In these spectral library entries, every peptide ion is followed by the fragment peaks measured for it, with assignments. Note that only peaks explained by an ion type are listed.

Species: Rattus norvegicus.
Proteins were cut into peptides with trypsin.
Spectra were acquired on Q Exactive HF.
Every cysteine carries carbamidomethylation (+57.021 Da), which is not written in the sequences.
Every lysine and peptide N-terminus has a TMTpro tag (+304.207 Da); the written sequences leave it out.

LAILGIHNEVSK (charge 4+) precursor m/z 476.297
110.071 (38)[immonium H] 244.093 (2)[int NE]
251.150 (3)[int IH] 252.109 (10)[int HN]
305.214 (9)[whole tag] 308.172 (9)[int GIH]
363.141 (4)[int HNE-H2O] 381.152 (8)[int HNE]
390.303 (8)[a1] 418.298 (38)[b1]
421.255 (4)[int LGIH] 422.215 (5)[int GIHN]
451.320 (29)[y1] 461.341 (5)[a2]
480.220 (2)[int HNEV] 489.335 (100)[b2]
520.341 (2)[y2-H2O] 538.352 (68)[y2]
574.424 (6)[a3] 602.419 (53)[b3]
637.420 (15)[y3] 715.504 (5)[b4]
748.453 (2)[y4-H2O] 766.463 (11)[y4]
772.525 (16)[b5] 857.614 (2)[a6]
863.480 (2)[y5-NH3] 880.505 (20)[y5]
885.608 (17)[b6] 994.673 (2)[a7]
1000.538 (3)[y6-NH3] 1017.564 (20)[y6]
1022.667 (11)[b7] 1108.715 (2)[a8]
1136.710 (18)[b8] 1170.645 (2)[y8-NH3]
1187.670 (9)[y8] 1237.756 (7)[a9]
1265.753 (24)[b9] 1282.737 (3)[y9-H2O]
1300.754 (11)[y9]
Est. probability: 0.99

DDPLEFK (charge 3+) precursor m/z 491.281
120.081 (40)[immonium F] 305.214 (7)[whole tag]
392.246 (1)[a1] 420.241 (13)[b1]
451.320 (61)[y1] 517.259 (6)[b2-H2O]
535.268 (100)[b2] 598.388 (44)[y2]
632.321 (60)[b3] 709.420 (8)[y3-H2O]
717.410 (11)[a4] 727.431 (21)[y3]
745.405 (22)[b4] 840.514 (1)[y4]
846.452 (2)[a5] 874.447 (9)[b5]
Est. probability: 0.99

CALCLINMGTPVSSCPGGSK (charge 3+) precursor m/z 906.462
169.133 (11)[int PV-CO] 197.128 (7)[int PV]
246.090 (4)[int NM] 284.160 (7)[int PVS]
305.214 (5)[whole tag] 451.320 (13)[y1]
465.245 (5)[b1] 536.282 (10)[b2]
538.352 (8)[y2] 595.373 (9)[y3]
640.335 (5)[y10 2+] 649.366 (26)[b3]
652.395 (13)[y4] 749.448 (100)[y5]
781.400 (5)[a4] 809.396 (49)[b4]
894.486 (6)[a5] 909.478 (17)[y6]
922.480 (59)[b5] 996.510 (7)[y7]
1035.565 (41)[b6] 1083.543 (18)[y8]
1149.607 (23)[b7] 1280.654 (31)[b8]
1337.670 (7)[b9] 1410.721 (4)[a10]
1420.703 (4)[b10-H2O] 1438.718 (12)[b10]
Est. probability: 0.99

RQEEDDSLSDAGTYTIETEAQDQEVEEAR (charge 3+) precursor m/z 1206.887
136.076 (7)[immonium Y] 175.119 (7)[y1]
246.156 (12)[y2] 375.199 (7)[y3]
504.241 (10)[y4] 603.309 (11)[y5]
732.352 (8)[y6] 843.384 (5)[y7-NH3]
847.458 (5)[b4] 860.410 (31)[y7]
962.485 (21)[b5] 975.437 (24)[y8]
1077.513 (43)[b6] 1086.470 (6)[y9-NH3]
1103.496 (22)[y9] 1146.526 (4)[b7-H2O]
1164.544 (11)[b7] 1174.533 (41)[y10]
1249.634 (4)[a8] 1277.629 (14)[b8]
1285.562 (5)[y11-H2O] 1303.576 (24)[y11]
1364.661 (12)[b9] 1404.624 (39)[y12]
1461.677 (9)[b10-H2O] 1479.688 (100)[b10]
1515.653 (11)[y27 2+] 1533.667 (47)[y13]
1550.724 (32)[b11] 1607.745 (43)[b12]
1646.750 (18)[y14] 1680.798 (15)[a13]
1690.782 (45)[b13-H2O] 1708.793 (53)[b13]
1747.797 (17)[y15] 1843.865 (12)[a14]
1853.846 (18)[b14-H2O] 1871.857 (31)[b14]
1910.863 (7)[y16] 1944.909 (8)[a15]
1954.894 (64)[b15-H2O] 1972.905 (40)[b15]
2197.022 (5)[b17-H2O] 2316.075 (6)[b18]
Est. probability: 0.99

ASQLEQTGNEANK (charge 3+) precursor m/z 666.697
172.072 (5)[int GN] 212.103 (5)[int QT-H2O]
216.098 (4)[int SQ] 226.082 (4)[int NE-H2O]
230.114 (4)[int QT] 243.134 (5)[int LE]
244.093 (7)[int NE] 273.119 (5)[int TGN]
301.114 (5)[int GNE] 305.214 (17)[whole tag]
376.251 (19)[b1] 402.162 (5)[int TGNE]
445.273 (5)[b2-H2O] 451.320 (36)[y1]
463.283 (16)[b2] 548.336 (7)[y2-NH3]
563.349 (12)[a3] 565.363 (59)[y2]
573.332 (18)[b3-H2O] 591.342 (100)[b3]
619.372 (4)[y3-NH3] 636.400 (53)[y3]
676.431 (12)[a4] 687.400 (5)[b4-NH3]
704.426 (78)[b4] 747.433 (7)[y4-H2O]
765.443 (15)[y4] 805.472 (9)[a5]
833.468 (84)[b5] 862.458 (3)[y5-NH3]
879.484 (8)[y5] 919.479 (8)[y6-NH3]
933.531 (6)[a6] 936.506 (16)[y6]
961.527 (27)[b6] 1020.528 (5)[y7-NH3]
1037.554 (7)[y7] 1044.563 (9)[b7-H2O]
1062.575 (13)[b7] 1101.583 (4)[b8-H2O]
1119.596 (4)[b8] 1362.681 (8)[b10]
Est. probability: 0.99

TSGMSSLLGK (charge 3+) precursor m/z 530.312
305.214 (15)[whole tag] 406.262 (6)[b1]
451.320 (49)[y1] 493.296 (3)[b2]
508.341 (100)[y2] 550.315 (49)[b3]
621.425 (34)[y3] 653.363 (6)[a4]
681.356 (24)[b4] 750.377 (22)[b5-H2O]
768.388 (13)[b5] 827.424 (7)[a6]
837.409 (55)[b6-H2O] 855.419 (39)[b6]
940.509 (5)[a7] 950.494 (5)[b7-H2O]
968.504 (11)[b7]
Est. probability: 0.99